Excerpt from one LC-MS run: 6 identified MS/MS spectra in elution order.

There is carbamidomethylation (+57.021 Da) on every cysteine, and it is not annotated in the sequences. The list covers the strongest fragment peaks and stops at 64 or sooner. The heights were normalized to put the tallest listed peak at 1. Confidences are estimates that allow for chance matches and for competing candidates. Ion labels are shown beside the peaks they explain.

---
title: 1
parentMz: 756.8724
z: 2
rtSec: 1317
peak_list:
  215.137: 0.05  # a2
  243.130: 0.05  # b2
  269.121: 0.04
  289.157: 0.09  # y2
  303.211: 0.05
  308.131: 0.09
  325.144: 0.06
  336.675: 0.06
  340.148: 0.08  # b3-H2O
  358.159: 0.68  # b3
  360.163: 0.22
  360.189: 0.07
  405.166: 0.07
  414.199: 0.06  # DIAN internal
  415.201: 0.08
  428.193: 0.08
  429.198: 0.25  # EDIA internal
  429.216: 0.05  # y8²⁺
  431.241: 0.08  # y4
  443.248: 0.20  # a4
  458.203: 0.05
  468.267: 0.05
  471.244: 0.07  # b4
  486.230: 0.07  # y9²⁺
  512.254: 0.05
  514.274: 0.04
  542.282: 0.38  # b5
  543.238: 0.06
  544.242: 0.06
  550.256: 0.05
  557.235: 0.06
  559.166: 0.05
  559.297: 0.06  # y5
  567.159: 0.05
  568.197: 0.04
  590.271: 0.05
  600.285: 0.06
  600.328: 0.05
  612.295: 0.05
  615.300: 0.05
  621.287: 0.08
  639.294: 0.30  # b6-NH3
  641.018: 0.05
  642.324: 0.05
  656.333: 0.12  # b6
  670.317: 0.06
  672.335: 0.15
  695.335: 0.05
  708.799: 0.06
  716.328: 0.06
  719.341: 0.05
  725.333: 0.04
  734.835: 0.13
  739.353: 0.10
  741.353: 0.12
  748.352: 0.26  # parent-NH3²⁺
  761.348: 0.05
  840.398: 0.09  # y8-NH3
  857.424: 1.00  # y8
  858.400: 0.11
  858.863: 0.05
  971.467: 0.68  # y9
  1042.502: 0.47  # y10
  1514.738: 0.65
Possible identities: {"LEDIANPNSQAANR": "99%"}

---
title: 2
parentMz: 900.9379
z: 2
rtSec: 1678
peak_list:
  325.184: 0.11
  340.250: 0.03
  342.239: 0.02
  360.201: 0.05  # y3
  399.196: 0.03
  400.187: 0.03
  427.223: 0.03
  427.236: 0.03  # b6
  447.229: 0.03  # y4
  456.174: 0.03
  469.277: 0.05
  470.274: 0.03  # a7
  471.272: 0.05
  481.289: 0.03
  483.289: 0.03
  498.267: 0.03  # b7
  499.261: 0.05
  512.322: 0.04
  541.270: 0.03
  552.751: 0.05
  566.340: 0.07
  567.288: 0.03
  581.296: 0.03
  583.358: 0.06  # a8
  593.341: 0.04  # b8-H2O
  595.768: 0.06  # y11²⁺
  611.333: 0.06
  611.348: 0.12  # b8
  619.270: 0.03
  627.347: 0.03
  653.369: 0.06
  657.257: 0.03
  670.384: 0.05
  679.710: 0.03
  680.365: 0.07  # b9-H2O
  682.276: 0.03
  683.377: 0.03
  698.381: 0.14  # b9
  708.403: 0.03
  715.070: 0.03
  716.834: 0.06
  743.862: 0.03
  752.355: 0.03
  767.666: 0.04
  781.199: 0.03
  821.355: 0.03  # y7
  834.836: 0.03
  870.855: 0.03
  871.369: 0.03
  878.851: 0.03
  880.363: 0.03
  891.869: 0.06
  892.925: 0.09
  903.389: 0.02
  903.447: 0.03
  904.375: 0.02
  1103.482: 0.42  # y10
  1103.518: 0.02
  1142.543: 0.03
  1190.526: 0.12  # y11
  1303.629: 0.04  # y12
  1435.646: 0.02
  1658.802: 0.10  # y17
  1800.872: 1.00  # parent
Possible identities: {"AAGVAGALSPANCDVSGQR": "90%"}

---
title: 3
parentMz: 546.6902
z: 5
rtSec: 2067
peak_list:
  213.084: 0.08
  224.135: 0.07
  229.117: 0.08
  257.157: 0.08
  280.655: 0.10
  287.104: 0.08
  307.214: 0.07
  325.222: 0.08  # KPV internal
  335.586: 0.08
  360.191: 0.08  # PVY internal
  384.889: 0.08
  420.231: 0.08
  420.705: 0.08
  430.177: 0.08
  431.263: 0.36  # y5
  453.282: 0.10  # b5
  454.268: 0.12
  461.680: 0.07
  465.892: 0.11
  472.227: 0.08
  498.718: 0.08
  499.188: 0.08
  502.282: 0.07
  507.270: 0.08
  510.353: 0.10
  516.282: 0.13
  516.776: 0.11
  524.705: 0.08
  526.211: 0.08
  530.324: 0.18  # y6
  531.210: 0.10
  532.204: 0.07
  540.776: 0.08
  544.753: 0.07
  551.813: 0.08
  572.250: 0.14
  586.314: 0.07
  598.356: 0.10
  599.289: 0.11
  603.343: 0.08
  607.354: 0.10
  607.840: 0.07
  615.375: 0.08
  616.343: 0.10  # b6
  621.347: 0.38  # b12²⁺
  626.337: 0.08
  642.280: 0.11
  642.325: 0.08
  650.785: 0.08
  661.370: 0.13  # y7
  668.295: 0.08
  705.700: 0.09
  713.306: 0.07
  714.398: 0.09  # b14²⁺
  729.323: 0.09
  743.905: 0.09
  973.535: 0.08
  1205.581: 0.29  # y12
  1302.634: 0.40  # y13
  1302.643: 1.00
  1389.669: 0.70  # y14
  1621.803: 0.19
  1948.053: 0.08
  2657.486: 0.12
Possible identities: {"AGKPVYSEKPLAVSPDDADKMVAAAAK": "90%"}

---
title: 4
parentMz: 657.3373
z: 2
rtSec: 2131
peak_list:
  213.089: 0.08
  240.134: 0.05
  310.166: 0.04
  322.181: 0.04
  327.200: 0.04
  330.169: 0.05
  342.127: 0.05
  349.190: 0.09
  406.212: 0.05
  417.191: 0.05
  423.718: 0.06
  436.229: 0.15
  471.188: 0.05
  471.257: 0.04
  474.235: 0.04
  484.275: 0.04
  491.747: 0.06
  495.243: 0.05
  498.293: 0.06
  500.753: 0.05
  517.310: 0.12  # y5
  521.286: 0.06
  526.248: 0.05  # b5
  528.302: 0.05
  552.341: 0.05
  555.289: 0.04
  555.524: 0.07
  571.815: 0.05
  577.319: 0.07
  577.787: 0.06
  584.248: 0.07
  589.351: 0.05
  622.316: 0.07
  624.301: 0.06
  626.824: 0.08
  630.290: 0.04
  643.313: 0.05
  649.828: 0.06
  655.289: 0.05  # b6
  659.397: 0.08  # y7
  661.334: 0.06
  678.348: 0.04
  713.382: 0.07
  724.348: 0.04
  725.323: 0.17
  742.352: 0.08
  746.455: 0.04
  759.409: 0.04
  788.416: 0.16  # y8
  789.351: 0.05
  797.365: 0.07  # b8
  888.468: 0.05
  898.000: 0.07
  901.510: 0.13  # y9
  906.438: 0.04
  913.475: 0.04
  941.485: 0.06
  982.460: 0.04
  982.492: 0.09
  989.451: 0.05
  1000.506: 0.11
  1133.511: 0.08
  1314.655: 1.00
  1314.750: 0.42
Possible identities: {"APDELEAALAASR": "90%"}

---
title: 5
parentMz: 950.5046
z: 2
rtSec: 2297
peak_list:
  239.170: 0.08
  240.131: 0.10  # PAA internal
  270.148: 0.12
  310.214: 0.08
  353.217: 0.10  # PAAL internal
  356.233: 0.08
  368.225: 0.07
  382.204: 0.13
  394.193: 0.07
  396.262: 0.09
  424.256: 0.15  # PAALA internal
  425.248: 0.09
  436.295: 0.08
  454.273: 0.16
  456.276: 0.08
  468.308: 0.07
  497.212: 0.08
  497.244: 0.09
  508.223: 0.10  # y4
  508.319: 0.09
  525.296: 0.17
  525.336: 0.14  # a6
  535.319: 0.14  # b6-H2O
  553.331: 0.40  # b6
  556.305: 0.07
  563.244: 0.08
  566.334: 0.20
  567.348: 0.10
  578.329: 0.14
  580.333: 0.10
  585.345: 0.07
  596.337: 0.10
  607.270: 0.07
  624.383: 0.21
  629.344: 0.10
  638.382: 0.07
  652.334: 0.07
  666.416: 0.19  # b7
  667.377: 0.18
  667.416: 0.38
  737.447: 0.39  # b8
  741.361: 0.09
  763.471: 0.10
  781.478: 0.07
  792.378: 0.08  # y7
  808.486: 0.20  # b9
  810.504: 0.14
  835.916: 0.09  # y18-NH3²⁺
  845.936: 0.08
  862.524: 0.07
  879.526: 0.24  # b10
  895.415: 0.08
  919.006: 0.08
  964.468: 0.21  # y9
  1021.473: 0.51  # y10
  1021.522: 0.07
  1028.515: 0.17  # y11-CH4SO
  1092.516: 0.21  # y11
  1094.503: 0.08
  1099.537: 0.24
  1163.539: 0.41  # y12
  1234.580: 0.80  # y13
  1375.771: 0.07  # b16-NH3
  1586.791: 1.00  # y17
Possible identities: {"LVTPAALAAAGATNAVDAM[+15.9949]R": "90%"}

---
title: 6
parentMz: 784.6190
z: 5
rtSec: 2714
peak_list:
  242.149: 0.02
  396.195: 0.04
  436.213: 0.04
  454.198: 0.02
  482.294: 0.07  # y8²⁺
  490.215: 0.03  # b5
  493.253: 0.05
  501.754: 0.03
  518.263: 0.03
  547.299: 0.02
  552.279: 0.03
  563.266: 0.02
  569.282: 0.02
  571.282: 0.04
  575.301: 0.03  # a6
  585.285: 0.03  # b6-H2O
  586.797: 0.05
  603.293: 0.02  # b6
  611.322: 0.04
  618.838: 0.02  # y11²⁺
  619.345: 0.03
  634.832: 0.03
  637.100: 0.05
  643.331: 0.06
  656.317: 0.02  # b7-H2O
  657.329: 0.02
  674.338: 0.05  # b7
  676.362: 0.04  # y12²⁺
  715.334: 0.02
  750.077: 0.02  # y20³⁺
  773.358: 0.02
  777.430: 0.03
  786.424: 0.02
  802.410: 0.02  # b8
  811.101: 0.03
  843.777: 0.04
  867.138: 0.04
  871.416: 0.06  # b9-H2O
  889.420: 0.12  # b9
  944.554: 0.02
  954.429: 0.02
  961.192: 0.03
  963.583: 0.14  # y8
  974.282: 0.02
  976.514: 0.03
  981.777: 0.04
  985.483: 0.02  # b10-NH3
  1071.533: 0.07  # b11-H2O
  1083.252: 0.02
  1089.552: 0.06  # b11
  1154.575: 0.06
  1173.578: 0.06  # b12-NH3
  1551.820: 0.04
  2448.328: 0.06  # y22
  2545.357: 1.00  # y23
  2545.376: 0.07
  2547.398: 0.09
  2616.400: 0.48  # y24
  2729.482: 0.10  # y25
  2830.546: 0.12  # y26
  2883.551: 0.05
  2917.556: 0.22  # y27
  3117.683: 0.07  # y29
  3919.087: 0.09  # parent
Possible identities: {"TGTTELAQSLSTLAPSINFPRPAITDGTDHIRPATLR": "90%"}

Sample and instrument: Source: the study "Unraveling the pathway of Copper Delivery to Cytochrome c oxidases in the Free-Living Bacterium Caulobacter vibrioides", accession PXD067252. The sample was taken from Caulobacter vibrioides NA1000. Recorded for this sample: strain: NA1000; material: whole cells. Protease: trypsin. Acquired on timsTOF Pro.